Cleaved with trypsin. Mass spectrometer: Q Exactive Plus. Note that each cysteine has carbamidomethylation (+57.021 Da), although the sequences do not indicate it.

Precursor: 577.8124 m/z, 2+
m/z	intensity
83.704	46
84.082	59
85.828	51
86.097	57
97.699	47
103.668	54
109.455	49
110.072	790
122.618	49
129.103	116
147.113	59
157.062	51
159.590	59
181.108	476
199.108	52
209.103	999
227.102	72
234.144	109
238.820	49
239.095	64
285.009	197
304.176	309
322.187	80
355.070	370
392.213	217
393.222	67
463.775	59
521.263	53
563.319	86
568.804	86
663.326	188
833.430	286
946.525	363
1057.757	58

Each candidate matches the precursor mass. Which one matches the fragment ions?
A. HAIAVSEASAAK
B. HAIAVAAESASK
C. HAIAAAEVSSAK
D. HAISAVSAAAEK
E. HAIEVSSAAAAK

Candidate B. The b and y ion matches total 7 for A, 11 for B, 7 for C, 5 for D and 5 for E.

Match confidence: 99%
Peak assignments:
84.082 → K-NH3 immonium
86.097 → L/I immonium
110.072 → H immonium
129.103 → y1-H2O
147.113 → y1
181.108 → a2
209.103 → b2
234.144 → y2
304.176 → b3-H2O
322.187 → b3
392.213 → y4
393.222 → b4
521.263 → y5
563.319 → b6
568.804 → prec-H2O(2+)
663.326 → y7
833.430 → y9
946.525 → y10